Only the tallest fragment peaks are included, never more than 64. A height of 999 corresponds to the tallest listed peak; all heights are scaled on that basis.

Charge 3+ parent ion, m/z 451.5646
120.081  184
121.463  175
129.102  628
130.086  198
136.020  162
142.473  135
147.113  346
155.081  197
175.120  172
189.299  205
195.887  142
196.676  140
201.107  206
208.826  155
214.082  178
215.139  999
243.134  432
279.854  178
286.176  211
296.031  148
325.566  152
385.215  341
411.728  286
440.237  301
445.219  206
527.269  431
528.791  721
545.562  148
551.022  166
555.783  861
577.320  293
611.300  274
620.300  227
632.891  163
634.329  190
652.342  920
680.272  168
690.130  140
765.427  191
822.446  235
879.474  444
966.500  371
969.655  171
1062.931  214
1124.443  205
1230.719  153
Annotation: {"147.113": "y1 +K", "652.342": "y5", "765.427": "y6 +I", "822.446": "y7 +G", "411.728": "y7²⁺", "879.474": "y8 +G", "440.237": "y8²⁺", "966.500": "y9 +S", "527.269": "y10²⁺ +S", "555.783": "y11²⁺ +G", "620.300": "y12²⁺ +E", "243.134": "b2 +LE", "129.102": "y1-H2O", "130.086": "y1-NH3", "634.329": "y5-H2O", "611.300": "y12-H2O²⁺", "215.139": "a2"}
Leading candidate: LEGSSGGIGERYK
Assignment confidence: 0.99
Elemental formula: C57H93N17O21
Theoretical neutral mass: 1351.6732 Da
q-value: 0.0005
Protein: PAX3- and PAX7-binding protein 1 (PAXBP1, Q9Y5B6)
Species: Homo sapiens
Observed mass: 1351.672 Da

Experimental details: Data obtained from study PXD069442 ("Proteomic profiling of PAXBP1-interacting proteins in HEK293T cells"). The biological material was derived from Homo sapiens. Sample conditions: strain: HEK293T; material: cells; extract: in-gel tryptic digest of gel slices. Proteins were proteolysed with trypsin. The mass spectrometer used was Orbitrap Fusion, with HCD as the fragmentation method.